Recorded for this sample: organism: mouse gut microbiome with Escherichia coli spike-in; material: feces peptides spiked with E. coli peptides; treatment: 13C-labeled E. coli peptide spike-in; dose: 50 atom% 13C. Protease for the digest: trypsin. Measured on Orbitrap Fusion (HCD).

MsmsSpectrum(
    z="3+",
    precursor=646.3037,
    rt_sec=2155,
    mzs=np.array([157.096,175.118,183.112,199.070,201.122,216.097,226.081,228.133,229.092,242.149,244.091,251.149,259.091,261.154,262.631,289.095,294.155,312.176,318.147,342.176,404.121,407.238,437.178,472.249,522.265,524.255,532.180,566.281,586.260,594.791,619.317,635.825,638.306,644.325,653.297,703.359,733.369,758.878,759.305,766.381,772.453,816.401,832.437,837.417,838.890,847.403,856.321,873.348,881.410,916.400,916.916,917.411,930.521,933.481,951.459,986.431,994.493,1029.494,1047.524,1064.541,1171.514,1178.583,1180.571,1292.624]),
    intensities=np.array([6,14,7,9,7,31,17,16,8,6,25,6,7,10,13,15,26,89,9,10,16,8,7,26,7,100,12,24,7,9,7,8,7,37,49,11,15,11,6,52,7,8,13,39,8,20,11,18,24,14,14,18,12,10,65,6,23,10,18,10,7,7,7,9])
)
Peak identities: 524.255 [y4], 312.176 [y2], 951.459 [y8], 766.381 [y6], 653.297 [y5], 837.417 [y7], 216.097 [a2], 244.091 [b2], 847.403 [y14²⁺], 873.348 [b7], 1047.524 [y9-NH3], 226.081 [b2-H2O], 228.133 [int. LN], 404.121 [b3], 289.095 [int. C(cam)Q], 175.118 [y1], 262.631 [y4²⁺], 532.180 [b4], 758.878 [y13-NH3²⁺], 703.359 [y12²⁺], 856.321 [b7-NH3], 1064.541 [y9], 342.176 [int. LNN], 1292.624 [y11], 318.147 [y5-H2O²⁺], 838.890 [y14-NH3²⁺], 229.092 [int. NN], 1171.514 [b10], 638.306 [y11-NH3²⁺], 1178.583 [y10], 986.431 [b8], 759.305 [b6], 242.149 [int. QL]
Possible sequences:
#1 NEC(cam)QLNNLNALEPDHR (0.99)
Modifications: carbamidomethylation on C3
Elemental formula: C78H125N27O29S
Precursor error: +1.8 ppm
Intensity explained: 65%
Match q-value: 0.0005